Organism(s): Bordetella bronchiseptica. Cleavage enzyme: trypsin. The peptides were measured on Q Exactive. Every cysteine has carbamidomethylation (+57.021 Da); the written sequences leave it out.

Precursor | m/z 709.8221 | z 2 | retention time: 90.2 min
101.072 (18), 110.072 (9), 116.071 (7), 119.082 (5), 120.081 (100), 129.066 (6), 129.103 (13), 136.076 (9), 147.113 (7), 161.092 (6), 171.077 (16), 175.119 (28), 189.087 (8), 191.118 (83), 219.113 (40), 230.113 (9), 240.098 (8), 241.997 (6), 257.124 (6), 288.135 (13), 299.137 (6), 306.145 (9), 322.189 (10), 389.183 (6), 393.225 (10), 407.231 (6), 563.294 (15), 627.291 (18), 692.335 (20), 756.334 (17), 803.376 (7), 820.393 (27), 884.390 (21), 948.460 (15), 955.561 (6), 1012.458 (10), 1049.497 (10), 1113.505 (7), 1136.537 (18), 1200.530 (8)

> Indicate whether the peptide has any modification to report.
Yes: oxidation on M9.

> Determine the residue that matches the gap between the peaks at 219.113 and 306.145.
The peaks are 87.032 apart, matching serine (S) with residue mass 87.032.

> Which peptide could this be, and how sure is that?
AFSTQQESM(ox)AFR
Certainty: 0.99

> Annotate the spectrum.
[(101.072, "imm(Q)"), (120.081, "imm(F)"), (161.092, "internal ST-CO"), (171.077, "internal ST-H2O"), (175.119, "y1"), (189.087, "internal ST"), (191.118, "a2"), (219.113, "b2"), (230.113, "internal TQ"), (257.124, "internal QQ"), (288.135, "b3-H2O"), (306.145, "b3"), (322.189, "y2"), (389.183, "b4-H2O"), (393.225, "y3"), (563.294, "y5-CH4SO"), (627.291, "y5"), (692.335, "y6-CH4SO"), (756.334, "y6"), (820.393, "y7-CH4SO"), (884.390, "y7"), (948.460, "y8-CH4SO"), (1012.458, "y8"), (1049.497, "y9-CH4SO"), (1113.505, "y9"), (1136.537, "y10-CH4SO"), (1200.530, "y10")]

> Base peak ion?
The signal at m/z 120.081 is annotated imm(F): the immonium ion of phenylalanine.

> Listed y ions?
y1, y2, y3, y5, y6, y7, y8, y9 and y10.